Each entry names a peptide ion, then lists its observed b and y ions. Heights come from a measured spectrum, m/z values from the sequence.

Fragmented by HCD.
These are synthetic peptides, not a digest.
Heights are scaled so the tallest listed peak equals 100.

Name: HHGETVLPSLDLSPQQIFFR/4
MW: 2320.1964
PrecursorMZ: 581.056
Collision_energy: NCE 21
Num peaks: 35
175.119 2 y1
275.125 1 b2
291.674 3 y4^2+
322.187 4 y2
331.156 13 b6^2+
355.703 2 y5^2+
387.698 37 b7^2+
396.200 1 b11^3+
436.225 3 b8^2+
462.905 1 b13^3+
468.259 54 y7^2+
469.256 28 y3
479.741 3 b9^2+
511.775 5 y8^2+
536.283 2 b10^2+
562.237 5 b5
568.317 1 y9^2+
593.796 19 b11^2+
650.338 8 b12^2+
661.305 48 b6
693.854 12 b13^2+
710.398 19 y5
725.888 1 y12^2+
742.381 1 b14^2+
774.414 100 y13^2+
806.410 2 b15^2+
830.956 4 y14^2+
870.439 3 b16^2+
871.442 2 b8
935.510 17 y7
1022.542 6 y8
1135.626 2 y9
1186.585 1 b11
1250.653 2 y10
1363.737 1 y11

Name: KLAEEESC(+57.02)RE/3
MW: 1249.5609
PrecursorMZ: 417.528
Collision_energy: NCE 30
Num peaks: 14
148.060 4 y1
232.600 2 y3^2+
242.186 6 b2
276.116 11 y4^2+
304.162 18 y2
313.223 14 b3
442.266 20 b4
464.192 48 y3
469.680 2 y7^2+
551.224 100 y4
571.309 25 b5
680.267 16 y5
700.351 7 b6
809.309 2 y6

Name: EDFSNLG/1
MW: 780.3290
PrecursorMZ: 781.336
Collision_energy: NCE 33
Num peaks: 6
189.123 17 y2
245.077 100 b2
392.145 35 b3
479.177 20 b4
593.220 11 b5
706.304 28 b6

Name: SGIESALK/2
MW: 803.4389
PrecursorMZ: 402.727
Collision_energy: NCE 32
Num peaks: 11
145.061 25 b2
147.113 37 y1
258.145 7 b3
260.197 36 y2
330.700 3 y6^2+
331.234 16 y3
387.187 2 b4
418.266 52 y4
547.309 100 y5
660.393 25 y6
717.414 29 y7

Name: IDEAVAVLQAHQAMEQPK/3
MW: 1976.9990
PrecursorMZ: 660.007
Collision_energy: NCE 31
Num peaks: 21
147.113 27 y1
229.118 83 b2
244.166 80 y2
358.161 33 b3
429.198 23 b4
484.735 10 y8^2+
584.282 17 y10^2+
632.307 13 y5
640.824 60 y11^2+
690.359 50 y12^2+
703.344 20 y6
725.877 100 y13^2+
775.411 50 y14^2+
810.930 27 y15^2+
831.403 30 y7
875.451 23 y16^2+
932.965 23 y17^2+
968.462 50 y8
1039.499 43 y9
1167.557 23 y10
1280.642 20 y11

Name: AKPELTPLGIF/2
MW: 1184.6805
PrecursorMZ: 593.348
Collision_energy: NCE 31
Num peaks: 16
166.086 72 y1
200.139 14 b2
279.170 13 y2
336.192 4 y3
369.213 6 b7^2+
454.266 17 b9^2+
510.808 3 b10^2+
539.319 5 b5
546.329 14 y5
640.366 15 b6
647.376 8 y6
850.503 10 b8
889.503 10 y8
907.525 100 b9
986.556 9 y9
1020.609 30 b10

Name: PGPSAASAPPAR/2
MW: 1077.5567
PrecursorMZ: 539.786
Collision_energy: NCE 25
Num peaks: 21
155.081 9 b2
175.119 4 y1
252.134 2 b3
339.166 10 b4
343.209 3 y3
410.203 24 b5
440.262 56 y4
462.749 100 y10^2+
481.241 26 b6
491.259 25 y11^2+
511.299 18 y5
568.273 10 b7
598.331 45 y6
639.310 22 b8
669.368 52 y7
736.362 2 b9
740.405 19 y8
827.437 10 y9
904.452 3 b11
924.490 9 y10
981.511 12 y11

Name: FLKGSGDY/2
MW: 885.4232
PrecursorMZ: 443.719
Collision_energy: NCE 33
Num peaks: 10
182.081 100 y1
261.160 8 b2
297.108 14 y2
446.276 7 b4
498.183 5 y5
533.308 3 b5
590.330 9 b6
626.278 69 y6
705.357 25 b7
739.362 26 y7

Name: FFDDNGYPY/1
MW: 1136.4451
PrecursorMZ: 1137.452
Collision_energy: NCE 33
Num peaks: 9
182.081 1 y1
279.134 100 y2
295.144 25 b2
410.171 27 b3
442.197 8 y3
525.198 19 b4
639.241 11 b5
696.262 20 b6
859.326 3 b7

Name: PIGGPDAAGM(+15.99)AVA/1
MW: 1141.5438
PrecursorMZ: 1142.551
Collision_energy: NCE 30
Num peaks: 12
268.166 21 b3
325.187 34 b4
537.267 100 b6
608.304 73 b7
679.341 84 b8
736.362 36 b9
818.371 24 y9
875.393 33 y10
883.398 34 b10
932.414 34 y11
954.435 62 b11
1053.503 51 b12

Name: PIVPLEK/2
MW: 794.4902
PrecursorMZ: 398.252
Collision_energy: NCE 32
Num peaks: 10
147.113 15 y1
211.144 82 b2
276.155 26 y2
310.213 20 b3
389.239 10 y3
407.265 7 b4
486.292 100 y4
520.349 2 b5
585.361 49 y5
698.445 15 y6

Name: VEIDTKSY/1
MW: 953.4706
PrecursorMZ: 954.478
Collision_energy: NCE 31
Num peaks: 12
229.118 100 b2
269.113 4 y2
342.202 14 b3
397.208 43 y3
457.229 27 b4
498.256 34 y4
558.277 19 b5
613.283 13 y5
686.372 8 b6
726.367 11 y6
773.404 33 b7
855.409 4 y7